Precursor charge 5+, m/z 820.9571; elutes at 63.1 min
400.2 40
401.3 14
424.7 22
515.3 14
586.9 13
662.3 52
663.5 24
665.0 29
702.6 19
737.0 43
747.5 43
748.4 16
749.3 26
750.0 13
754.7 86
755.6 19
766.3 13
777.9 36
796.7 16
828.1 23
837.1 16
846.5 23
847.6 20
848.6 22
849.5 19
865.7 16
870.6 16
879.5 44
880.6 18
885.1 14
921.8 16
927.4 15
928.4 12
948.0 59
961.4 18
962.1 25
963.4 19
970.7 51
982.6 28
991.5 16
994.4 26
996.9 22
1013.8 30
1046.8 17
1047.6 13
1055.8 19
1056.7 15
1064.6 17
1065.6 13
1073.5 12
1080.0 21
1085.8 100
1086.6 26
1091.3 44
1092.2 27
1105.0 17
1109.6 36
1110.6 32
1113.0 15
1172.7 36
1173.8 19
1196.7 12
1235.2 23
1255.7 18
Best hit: REEGYMLDDSHC[+57.0215]VVSDSEAYHLGQEETDWFDKPR - confident, 99%
Modified residues: carbamidomethylation on C12
Theoretical neutral mass: 4099.7589 Da
Error: -2.4 ppm
Matched intensity: 40%
Backbone bonds with an ion: 16 of 33
Protein match: Protein bassoon (Bsn, O88737)
Position in protein: 3564-3597
Protein's organism: Mus musculus
Neutral mass: 4099.749 Da
Order taken from the database: R1-M6, L7-D8, S10-C12, S15-D16, S17-E18, H21-L22, G23-E26, K32-R34
Annotation:
400.2,y3
401.3,y3 M+1
515.3,y4
662.3,y5
737.0,y18+++
747.5,b12++
749.3,b6-NH3
754.7,y12++
766.3,b6
846.5,b14++
848.6,y6
879.5,b7 or y14++
963.4,y7
994.4,b8
1055.8,b18++
1064.6,y8
1065.6,y8 M+1
1091.3,b19++
1109.6,b9
1110.6,b9 M+1
1172.7,b20++

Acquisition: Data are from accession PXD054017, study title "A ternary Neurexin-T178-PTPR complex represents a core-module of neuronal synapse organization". The study covers Mus musculus and Rattus norvegicus. Sample conditions: material: brain membrane fraction; treatment: affinity purification with anti-NRX1A; method: Orbitrap Elite, CID top10. Enzyme: trypsin. MS2 fragmentation method: CID. Expect fragment mass errors of up to 0.5 m/z.